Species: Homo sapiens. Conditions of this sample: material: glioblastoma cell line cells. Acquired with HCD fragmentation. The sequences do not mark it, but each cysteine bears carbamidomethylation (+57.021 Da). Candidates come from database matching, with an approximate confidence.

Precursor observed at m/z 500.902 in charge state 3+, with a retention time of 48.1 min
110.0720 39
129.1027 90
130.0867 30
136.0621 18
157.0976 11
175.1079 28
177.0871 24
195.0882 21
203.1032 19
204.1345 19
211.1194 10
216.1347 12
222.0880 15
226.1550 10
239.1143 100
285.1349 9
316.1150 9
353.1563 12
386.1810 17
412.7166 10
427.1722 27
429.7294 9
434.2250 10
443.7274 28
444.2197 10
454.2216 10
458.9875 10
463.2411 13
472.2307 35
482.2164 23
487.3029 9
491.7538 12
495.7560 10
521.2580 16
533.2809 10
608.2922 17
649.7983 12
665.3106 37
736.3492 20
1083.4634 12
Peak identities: {"204.1345": "y2", "434.2250": "y4", "521.2580": "y5", "608.2922": "y6", "665.3106": "y7", "736.3492": "y8", "1083.4634": "y11", "649.7983": "y13++", "203.1032": "b2", "129.1027": "y1-H2O", "130.0867": "y1-NH3", "175.1079": "a2"}
Assignment: TTSKSMEAGSSTEGK, confident
Molecular formula: C58H101N17O27S | Protein: Solute carrier family 23 member 2 (SLC23A2, Q9UGH3) | Protein positions: 8-22 | Organism: Homo sapiens | Observed mass: 1499.684 Da | Order not fixed by the main ion series: S3-K4, S5-E7, T12-E13, G14-K15